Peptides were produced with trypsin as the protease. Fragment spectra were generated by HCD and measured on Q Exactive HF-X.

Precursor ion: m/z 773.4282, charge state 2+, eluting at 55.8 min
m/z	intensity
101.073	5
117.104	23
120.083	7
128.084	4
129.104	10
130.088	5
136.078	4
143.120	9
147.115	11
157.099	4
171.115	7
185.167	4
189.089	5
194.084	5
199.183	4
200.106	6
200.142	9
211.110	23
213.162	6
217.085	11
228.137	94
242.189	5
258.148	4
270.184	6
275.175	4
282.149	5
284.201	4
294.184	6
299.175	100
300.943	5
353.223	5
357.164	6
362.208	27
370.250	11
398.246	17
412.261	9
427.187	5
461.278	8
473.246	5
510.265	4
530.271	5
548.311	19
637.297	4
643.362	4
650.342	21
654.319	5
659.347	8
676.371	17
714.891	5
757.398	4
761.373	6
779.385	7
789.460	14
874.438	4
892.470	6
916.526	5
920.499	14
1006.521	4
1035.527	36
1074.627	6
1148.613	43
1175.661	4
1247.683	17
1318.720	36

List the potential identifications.
VQAVLDMIQSVSQK
Confidence: 0.99

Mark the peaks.
* 147.115 = y1
* 275.175 = y2
* 362.208 = y3
* 461.278 = y4
* 548.311 = y5
* 676.371 = y6
* 789.460 = y7
* 920.499 = y8
* 1035.527 = y9
* 1148.613 = y10
* 1247.683 = y11
* 1318.720 = y12
* 228.137 = b2
* 299.175 = b3
* 398.246 = b4
* 757.398 = b7
* 129.104 = y1-H2O
* 130.088 = y1-NH3
* 258.148 = y2-NH3
* 659.347 = y6-NH3
* 714.891 = y13-H2O++
* 211.110 = b2-NH3
* 282.149 = b3-NH3
* 200.142 = a2
* 370.250 = a4
* 143.120 = int(AV-CO)
* 171.115 = int(AV)
* 185.167 = int(VL-CO)
* 200.106 = int(QA)
* 213.162 = int(VL)
* 284.201 = int(AVL)
* 412.261 = int(QAVL)
* 473.246 = int(LDMI)
* 101.073 = immonium Q